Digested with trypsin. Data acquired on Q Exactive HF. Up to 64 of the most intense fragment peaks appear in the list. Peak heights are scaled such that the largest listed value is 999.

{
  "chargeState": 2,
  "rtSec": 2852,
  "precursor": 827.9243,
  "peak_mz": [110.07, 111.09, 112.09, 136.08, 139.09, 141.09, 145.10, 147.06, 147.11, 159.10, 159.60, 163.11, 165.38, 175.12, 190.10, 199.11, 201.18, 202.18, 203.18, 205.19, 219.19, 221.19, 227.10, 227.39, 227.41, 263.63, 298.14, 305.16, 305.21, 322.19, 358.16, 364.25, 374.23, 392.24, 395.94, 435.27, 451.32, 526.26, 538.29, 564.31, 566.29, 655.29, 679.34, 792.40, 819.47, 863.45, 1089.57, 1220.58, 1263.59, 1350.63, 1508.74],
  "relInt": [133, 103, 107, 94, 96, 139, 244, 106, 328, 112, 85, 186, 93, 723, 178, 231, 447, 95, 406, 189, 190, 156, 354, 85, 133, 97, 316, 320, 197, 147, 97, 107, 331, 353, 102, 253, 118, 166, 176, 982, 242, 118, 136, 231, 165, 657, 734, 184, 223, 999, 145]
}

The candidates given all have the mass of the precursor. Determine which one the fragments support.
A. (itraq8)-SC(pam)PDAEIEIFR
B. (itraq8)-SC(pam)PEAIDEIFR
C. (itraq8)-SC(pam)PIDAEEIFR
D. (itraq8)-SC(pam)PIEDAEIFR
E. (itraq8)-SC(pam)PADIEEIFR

B

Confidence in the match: 0.90
Assigned peaks: R-NH3 immonium = 112.09 | y1 = 175.12 | int. PE-CO = 199.11 | int. PE = 227.10 | int. PEA = 298.14 | y2-NH3 = 305.16 | y2 = 322.19 | a1 = 364.25 | b1 = 392.24 | y3 = 435.27 | a2 = 538.29 | y4 = 564.31 | b2 = 566.29 | y5 = 679.34 | b4 = 792.40 | y7 = 863.45 | y9 = 1089.57 | b8 = 1220.58 | y10 = 1263.59